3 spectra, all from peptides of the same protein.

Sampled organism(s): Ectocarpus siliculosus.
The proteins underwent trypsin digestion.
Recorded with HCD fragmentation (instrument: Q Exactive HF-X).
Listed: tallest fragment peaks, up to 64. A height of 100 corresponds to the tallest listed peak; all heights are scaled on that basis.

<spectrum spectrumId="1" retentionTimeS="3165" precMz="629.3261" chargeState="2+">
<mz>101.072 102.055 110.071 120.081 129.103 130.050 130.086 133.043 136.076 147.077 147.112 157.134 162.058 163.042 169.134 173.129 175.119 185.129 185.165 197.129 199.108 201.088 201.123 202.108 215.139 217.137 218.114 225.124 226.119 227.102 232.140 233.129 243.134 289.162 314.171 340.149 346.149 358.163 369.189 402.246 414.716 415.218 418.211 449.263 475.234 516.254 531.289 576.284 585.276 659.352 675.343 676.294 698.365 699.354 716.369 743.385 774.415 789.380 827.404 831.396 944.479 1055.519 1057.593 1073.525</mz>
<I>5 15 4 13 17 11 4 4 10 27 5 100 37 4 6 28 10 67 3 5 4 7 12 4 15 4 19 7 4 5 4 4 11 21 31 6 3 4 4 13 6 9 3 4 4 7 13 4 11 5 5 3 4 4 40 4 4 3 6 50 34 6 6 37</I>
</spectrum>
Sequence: AIELDGQELGGR [99%]
Annotation:
a(2)	157.134
b(2)	185.129
y(8)	831.396
y(7)	716.369
y(10)	1073.525
y(9)	944.479
b(3)	314.171
y(3)	289.162
imm. E	102.055
internal IE-CO	215.139
y(4)	402.246
y(5)	531.289
internal IE	243.134
y(1)	175.119
internal IE-H2O	225.124
y(10)-H2O	1055.519
internal ELD-H2O	340.149
imm. Q	101.072
y(6)	659.352
y(7)-H2O	698.365
internal ELD	358.163
y(2)	232.140

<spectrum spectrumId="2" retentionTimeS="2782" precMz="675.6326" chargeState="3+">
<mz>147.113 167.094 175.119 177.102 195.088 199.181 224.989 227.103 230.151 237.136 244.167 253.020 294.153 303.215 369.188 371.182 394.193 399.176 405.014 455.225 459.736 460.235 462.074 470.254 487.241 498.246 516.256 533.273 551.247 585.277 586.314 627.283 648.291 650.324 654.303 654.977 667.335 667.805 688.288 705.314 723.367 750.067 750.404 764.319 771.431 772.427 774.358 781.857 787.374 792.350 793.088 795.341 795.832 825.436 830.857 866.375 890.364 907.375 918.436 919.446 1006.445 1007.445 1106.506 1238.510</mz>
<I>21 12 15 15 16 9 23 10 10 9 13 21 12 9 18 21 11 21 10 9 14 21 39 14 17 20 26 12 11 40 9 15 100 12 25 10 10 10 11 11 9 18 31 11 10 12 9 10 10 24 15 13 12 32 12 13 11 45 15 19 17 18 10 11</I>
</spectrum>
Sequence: GFGHVEFYDGEHVDAAM[Oxidation]K [99%]
Annotation:
p-CH4SO 3+	654.303
a(4)	371.182
y(1)	147.113
b(4)	399.176
b(5)	498.246
b(6)	627.283
a(2)	177.102
a(5)	470.254
b(14) 2+	795.341
b(16) 2+	866.375
b(15) 2+	830.857
y(2)	294.153
y(6)	650.324
y(13) 2+	764.319
b(11)	1238.510
b(12) 2+	688.288
y(5)	551.247
y(7) 2+	394.193
y(7)	787.374
y(2)-CH4SO	230.151
b(7)	774.358
Likely also present: VDDKTIVM[Oxidation]VVDSGDDDRK, charge 3, m/z 674.99; its peaks: y(2) 303.215, y(5) 648.291, y(6) 705.314, y(7) 792.350, y(8) 907.375, y(9) 1006.445

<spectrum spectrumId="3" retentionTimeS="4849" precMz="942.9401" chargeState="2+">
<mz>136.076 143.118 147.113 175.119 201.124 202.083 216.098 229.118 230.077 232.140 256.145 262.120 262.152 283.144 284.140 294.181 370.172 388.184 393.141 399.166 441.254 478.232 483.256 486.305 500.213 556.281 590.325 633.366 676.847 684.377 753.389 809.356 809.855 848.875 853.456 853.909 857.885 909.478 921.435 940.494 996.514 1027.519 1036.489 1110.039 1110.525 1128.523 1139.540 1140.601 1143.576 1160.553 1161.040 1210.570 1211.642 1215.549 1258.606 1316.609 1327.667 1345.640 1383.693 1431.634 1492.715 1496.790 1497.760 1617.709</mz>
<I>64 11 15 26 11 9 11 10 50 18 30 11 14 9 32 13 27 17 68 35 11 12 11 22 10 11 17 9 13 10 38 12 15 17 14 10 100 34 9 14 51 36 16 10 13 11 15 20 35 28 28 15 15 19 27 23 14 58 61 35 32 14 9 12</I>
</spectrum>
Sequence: GLPWDTSDDDVKDFFK [99%]
Annotation:
y(14) 2+	857.885
internal PWD	399.166
y(12)	1431.634
y(11)	1316.609
y(10)	1215.549
y(14)-H2O 2+	848.875
y(13) 2+ isotope	809.855
y(1)	147.113
y(9)-H2O	1110.525
y(2)	294.181
y(13) 2+	809.356
y(13)	1617.709
y(4)	556.281
a(2)	143.118
y(3)	441.254
y(9)	1128.523
y(5)	684.377
internal PWDT	500.213
Likely also present: TANTIGDALSSGYFPTLR, charge 2, m/z 942.48; its peaks: y(1) 175.119, b(4) 388.184, y(4) 486.305, y(7) 853.456, y(8) 940.494, y(9) 1027.519, y(10) 1140.601, y(11) 1211.642, y(13) 1383.693

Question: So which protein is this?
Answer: Protein for assembly of pre-ribosomal particles containing 18S rRNA (Esi_0145_0036, D8LF99).

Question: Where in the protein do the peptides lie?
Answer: GLPWDTSDDDVKDFFK (288-303), AIELDGQELGGR (338-349), GFGHVEFYDGEHVDAAMK (418-435).

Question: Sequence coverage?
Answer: 9% (46 of 517 residues).